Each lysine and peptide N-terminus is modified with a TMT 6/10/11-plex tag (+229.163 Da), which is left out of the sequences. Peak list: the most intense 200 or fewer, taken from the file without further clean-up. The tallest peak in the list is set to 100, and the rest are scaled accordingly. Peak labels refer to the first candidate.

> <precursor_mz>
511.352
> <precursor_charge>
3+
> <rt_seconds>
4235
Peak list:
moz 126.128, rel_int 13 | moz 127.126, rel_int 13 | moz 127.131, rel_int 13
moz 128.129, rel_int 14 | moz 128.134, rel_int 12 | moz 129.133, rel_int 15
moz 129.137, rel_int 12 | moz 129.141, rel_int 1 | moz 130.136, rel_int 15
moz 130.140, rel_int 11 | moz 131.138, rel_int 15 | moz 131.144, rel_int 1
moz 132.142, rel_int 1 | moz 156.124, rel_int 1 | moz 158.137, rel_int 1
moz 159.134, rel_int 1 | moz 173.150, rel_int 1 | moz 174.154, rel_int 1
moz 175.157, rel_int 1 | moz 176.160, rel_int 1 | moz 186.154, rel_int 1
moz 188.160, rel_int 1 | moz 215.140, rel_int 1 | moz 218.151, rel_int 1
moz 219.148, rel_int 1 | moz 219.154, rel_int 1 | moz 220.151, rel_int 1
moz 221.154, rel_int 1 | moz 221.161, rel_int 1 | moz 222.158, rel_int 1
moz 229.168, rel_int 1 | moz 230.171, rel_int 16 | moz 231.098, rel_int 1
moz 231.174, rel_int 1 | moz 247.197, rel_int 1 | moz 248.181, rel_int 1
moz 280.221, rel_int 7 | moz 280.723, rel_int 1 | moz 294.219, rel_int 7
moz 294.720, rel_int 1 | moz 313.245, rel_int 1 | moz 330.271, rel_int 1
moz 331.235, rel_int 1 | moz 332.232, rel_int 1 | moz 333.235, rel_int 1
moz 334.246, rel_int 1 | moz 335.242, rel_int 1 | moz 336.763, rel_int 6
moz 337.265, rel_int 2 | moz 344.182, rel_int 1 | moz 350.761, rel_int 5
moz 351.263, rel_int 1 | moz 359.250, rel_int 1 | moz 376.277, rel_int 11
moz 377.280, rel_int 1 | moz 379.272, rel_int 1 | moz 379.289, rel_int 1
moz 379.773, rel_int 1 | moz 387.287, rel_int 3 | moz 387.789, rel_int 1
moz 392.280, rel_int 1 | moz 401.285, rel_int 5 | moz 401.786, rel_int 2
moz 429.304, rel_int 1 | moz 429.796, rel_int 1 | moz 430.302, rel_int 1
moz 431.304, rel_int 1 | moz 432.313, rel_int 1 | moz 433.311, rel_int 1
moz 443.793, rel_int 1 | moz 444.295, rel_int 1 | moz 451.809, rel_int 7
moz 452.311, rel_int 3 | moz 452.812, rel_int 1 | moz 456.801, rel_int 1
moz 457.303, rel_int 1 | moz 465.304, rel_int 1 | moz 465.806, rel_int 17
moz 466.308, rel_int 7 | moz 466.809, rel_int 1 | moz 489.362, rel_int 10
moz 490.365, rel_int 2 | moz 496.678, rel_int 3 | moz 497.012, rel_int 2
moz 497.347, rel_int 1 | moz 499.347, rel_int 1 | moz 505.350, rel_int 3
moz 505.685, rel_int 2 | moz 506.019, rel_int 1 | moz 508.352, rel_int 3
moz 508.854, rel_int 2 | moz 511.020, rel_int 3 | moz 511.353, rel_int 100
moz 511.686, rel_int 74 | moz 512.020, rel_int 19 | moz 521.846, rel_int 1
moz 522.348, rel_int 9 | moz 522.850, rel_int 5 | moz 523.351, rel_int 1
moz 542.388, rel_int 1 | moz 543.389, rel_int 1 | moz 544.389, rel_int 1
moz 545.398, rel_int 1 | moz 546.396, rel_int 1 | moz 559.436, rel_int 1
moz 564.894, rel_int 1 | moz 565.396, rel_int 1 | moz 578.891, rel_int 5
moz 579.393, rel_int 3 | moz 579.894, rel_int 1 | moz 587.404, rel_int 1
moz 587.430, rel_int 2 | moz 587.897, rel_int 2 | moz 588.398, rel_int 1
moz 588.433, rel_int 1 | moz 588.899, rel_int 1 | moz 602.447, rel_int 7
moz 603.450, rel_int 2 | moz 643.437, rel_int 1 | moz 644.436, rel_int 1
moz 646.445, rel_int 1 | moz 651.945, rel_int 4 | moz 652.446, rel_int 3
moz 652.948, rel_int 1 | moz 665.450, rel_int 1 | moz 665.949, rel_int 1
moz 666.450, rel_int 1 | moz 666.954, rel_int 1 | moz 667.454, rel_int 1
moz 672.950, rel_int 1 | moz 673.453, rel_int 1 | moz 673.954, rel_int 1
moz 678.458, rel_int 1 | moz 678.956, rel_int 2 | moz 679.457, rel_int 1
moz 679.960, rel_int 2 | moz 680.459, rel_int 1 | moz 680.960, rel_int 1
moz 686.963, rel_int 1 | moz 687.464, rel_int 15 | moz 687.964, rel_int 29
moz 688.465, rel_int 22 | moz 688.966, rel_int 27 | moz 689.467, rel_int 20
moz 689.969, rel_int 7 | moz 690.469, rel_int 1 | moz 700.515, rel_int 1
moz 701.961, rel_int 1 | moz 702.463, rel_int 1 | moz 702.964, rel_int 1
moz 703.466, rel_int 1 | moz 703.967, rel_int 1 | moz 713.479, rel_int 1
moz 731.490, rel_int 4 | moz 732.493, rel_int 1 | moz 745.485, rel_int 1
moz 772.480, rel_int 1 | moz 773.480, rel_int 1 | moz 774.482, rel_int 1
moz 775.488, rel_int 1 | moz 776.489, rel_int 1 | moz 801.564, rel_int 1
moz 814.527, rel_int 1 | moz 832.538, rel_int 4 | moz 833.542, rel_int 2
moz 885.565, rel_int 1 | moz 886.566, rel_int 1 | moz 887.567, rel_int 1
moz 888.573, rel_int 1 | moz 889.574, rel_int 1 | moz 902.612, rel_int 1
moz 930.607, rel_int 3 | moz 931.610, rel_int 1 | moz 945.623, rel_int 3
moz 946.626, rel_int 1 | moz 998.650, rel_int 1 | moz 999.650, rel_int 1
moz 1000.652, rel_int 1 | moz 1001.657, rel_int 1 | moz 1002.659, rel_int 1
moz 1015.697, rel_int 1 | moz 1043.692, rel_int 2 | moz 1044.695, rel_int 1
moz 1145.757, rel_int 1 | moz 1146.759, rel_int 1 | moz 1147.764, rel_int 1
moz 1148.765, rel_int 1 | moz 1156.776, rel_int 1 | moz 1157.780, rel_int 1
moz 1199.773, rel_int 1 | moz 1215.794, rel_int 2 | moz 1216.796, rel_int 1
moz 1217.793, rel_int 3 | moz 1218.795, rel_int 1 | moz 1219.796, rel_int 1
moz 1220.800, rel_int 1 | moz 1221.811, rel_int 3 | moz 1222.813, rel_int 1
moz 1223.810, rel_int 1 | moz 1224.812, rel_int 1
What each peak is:
126.128,reporter ion
127.126,reporter ion
127.131,reporter ion
128.129,reporter ion
128.134,reporter ion
129.133,reporter ion
129.137,reporter ion
129.141,reporter ion
130.136,reporter ion
130.140,reporter ion
131.138,reporter ion
131.144,reporter ion
132.142,reporter ion M+1
215.140,int. LT
230.171,intact tag
231.098,int. TE
231.174,intact tag M+1
294.219,b1++
294.720,b1++ M+1
344.182,int. LTE
350.761,b2++
351.263,b2++ M+1
359.250,y1-NH3
376.277,y1
377.280,y1 M+1
392.280,b3-H2O++
401.285,b3++
401.786,b3++ M+1
456.801,b4-H2O++
457.303,b4-H2O++ M+1
465.806,b4++
466.308,b4++ M+1
466.809,b4++ M+2
489.362,y2
490.365,y2 M+1
505.350,parent-H2O+++
505.685,parent-H2O+++ M+1
506.019,parent-H2O+++ M+2
511.353,parent+++
511.686,parent+++ M+1
512.020,parent+++ M+2
522.348,b5++
522.850,b5++ M+1
523.351,b5++ M+2
559.436,a1
578.891,b6++
579.393,b6++ M+1
579.894,b6++ M+2
587.430,b1
588.433,b1 M+1
602.447,y3
603.450,y3 M+1
700.515,b2
713.479,y4-H2O
731.490,y4
732.493,y4 M+1
801.564,b3
814.527,y5-H2O
832.538,y5
833.542,y5 M+1
902.612,a4
930.607,b4
931.610,b4 M+1
945.623,y6
946.626,y6 M+1
1015.697,a5
1043.692,b5
1044.695,b5 M+1
1156.776,b6
1157.780,b6 M+1
Possible peptides:
1) KLTELLK, 75%
2) none of these, 25%
Observed mass: 1531.034 Da

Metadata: This sample is of Drosophila melanogaster origin. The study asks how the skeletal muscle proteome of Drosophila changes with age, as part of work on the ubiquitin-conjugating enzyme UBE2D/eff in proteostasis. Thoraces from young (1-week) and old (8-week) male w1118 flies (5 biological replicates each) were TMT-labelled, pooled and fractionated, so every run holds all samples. Experimental condition: run type: fraction series; strain: w1118; material: thorax (skeletal muscle), male; mixed conditions: age 1 week and 8 weeks; fraction: 15. The digesting enzyme was trypsin. The peptide ions were fragmented by HCD; the mass spectrometer was Orbitrap Fusion.